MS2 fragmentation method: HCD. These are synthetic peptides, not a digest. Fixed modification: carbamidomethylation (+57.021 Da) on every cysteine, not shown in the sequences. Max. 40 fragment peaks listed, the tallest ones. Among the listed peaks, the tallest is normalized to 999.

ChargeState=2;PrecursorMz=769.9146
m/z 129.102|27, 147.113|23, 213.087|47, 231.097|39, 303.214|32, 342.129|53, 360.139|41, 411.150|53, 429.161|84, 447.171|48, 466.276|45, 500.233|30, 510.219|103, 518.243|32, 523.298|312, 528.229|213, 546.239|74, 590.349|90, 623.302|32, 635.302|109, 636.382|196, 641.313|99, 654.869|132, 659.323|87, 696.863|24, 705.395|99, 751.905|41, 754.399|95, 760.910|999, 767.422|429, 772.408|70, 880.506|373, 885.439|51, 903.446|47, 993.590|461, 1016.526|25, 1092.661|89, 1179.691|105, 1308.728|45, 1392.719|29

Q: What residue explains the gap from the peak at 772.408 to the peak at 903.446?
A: It works out to 131.038, which fits methionine (M) (residue mass 131.040).

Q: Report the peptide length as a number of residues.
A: Length: 13 residues.

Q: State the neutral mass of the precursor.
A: 1537.815 Da. Working: subtract the proton mass 1.00728 from the m/z, then multiply by 2.

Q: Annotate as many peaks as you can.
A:
147.113,y1 +K
303.214,y2 +R
466.276,y3 +Y
523.298,y4 +G
636.382,y5 +I
767.422,y6 +M
880.506,y7 +L
993.590,y8 +L
1092.661,y9 +V
1179.691,y10 +S
590.349,y10++
1308.728,y11 +E
654.869,y11++
705.395,y12++ +T
231.097,b2 +ET
360.139,b3 +E
447.171,b4 +S
546.239,b5 +V
659.323,b6 +L
772.408,b7 +L
903.446,b8 +M
1016.526,b9 +I
1392.719,b12 +GYR
696.863,b12++
129.102,y1-H2O
213.087,b2-H2O
342.129,b3-H2O
429.161,b4-H2O
528.229,b5-H2O
641.313,b6-H2O
754.399,b7-H2O
885.439,b8-H2O
518.243,a5
760.910,parent-H2O++

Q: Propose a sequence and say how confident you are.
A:
1. ETESVLLMIGYRK - 99%